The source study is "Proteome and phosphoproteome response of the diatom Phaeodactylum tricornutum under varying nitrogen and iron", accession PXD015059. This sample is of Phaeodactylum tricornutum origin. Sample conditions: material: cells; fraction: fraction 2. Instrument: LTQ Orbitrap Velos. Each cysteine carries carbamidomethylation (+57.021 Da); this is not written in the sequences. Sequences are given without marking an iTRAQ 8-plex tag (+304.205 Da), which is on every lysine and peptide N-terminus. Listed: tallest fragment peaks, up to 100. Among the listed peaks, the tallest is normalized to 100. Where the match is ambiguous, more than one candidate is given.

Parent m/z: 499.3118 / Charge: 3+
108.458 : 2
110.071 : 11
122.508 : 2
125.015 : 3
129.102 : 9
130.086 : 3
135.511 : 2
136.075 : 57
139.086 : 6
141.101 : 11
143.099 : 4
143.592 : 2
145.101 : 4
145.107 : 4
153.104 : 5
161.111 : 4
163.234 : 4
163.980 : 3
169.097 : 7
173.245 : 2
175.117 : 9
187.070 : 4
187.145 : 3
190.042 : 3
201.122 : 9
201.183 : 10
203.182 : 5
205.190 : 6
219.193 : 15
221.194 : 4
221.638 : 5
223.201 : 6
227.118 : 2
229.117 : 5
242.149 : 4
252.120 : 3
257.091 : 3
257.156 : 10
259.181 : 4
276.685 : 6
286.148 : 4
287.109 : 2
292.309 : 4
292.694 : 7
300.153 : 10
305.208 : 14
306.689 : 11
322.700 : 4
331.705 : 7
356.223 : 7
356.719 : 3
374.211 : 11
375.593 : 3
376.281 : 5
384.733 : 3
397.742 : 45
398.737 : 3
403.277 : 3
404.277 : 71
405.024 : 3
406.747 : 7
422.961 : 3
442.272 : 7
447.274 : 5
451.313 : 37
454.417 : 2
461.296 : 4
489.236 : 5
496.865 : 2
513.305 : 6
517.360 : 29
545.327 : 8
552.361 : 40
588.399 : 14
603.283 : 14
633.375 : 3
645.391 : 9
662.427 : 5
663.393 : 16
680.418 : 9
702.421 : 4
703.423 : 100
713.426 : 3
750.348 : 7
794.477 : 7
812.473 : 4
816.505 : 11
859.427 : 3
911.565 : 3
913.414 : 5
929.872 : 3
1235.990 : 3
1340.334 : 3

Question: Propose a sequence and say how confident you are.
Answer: VIADLQTK
Confidence: firm, 99%
Lower-ranked matches: none in contention

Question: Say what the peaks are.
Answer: 187.07: internal-AD; 201.12: internal-DL-CO; 229.12: internal-DL; 242.15: internal-LQ; 276.69: y2 2+; 300.15: internal-IAD; 305.21: intact tag; 331.71: y3-H2O 2+; 376.28: a1; 404.28: b1; 451.31: y1; 517.36: b2; 552.36: y2; 588.40: b3; 663.39: y3-NH3; 680.42: y3; 703.42: b4; 816.51: b5

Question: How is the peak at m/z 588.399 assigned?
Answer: The peak at m/z 588.399 comes from b3, that is, the first 3 residues (VIA), charge 1+.